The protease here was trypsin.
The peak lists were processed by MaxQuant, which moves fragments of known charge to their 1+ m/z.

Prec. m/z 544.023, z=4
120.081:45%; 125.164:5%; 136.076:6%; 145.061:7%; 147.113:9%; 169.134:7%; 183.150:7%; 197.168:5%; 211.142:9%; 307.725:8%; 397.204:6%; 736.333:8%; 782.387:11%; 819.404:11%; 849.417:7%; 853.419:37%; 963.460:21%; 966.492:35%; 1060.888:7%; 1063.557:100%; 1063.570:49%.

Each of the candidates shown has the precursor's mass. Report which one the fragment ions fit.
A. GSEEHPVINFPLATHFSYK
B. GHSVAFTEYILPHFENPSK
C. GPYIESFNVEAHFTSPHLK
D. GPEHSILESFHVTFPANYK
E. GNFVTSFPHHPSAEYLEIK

Option: A; peptide: GSEEHPVINFPLATHFSYK. Matching the b and y ions to the spectrum gives 10 for A, 1 for B, 1 for C, 1 for D and 1 for E.

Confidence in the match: 99%
Assigned peaks: 1063.557 y9 | 120.081 imm(F) | 853.419 y7 | 966.492 y8 | 963.460 b9 | 782.387 y6 | 147.113 y1 | 736.333 b7 | 145.061 b2 | 849.417 b8 | 397.204 y3 | 136.076 imm(Y)